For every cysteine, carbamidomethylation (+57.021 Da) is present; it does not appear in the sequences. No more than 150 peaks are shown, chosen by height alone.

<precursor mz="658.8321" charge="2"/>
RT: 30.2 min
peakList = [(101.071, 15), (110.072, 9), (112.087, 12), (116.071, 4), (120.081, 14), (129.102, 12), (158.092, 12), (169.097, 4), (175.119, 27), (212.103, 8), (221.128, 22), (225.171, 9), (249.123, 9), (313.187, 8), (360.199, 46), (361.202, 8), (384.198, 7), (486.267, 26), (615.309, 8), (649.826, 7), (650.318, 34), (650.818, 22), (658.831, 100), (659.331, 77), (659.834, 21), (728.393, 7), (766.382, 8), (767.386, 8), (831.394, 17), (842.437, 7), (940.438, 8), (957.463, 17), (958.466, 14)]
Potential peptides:
  RLTDELNDQGR [99%]
PTMs: none; Formula: C52H89N19O21; Monoisotopic mass: 1315.6480 Da; Mass error: +1.2 ppm; Explained intensity: 80%; Bonds covered: 6 of 10; Precursor neutral mass: 1315.650 Da; Termini: one end was not made by the enzyme; Order taken from the database: R1-D4, Q9-G10
What each peak is:
175.119 y1+ +R
360.199 y3+ +QG
831.394 y7+
486.267 b4+
615.309 b5+ +E
728.393 b6+ +L
842.437 b7+ +N
957.463 b8+ +D
158.092 y1-NH3+
940.438 b8-NH3+
649.826 p-H2O++
650.318 p-NH3++
658.831 p++
101.071 imm Q
112.087 imm R-NH3
361.202 y3+ isotope
650.818 p-NH3++ isotope
659.331 p++ isotope
659.834 p++ 2nd isotope
958.466 b8+ isotope

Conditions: Taxonomy: Synechococcus elongatus PCC 7942 = FACHB-805. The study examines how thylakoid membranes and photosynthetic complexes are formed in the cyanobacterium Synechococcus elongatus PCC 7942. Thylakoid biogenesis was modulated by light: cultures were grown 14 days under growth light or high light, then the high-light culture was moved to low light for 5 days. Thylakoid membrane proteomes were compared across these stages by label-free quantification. Protease used: trypsin. Recorded on Q Exactive.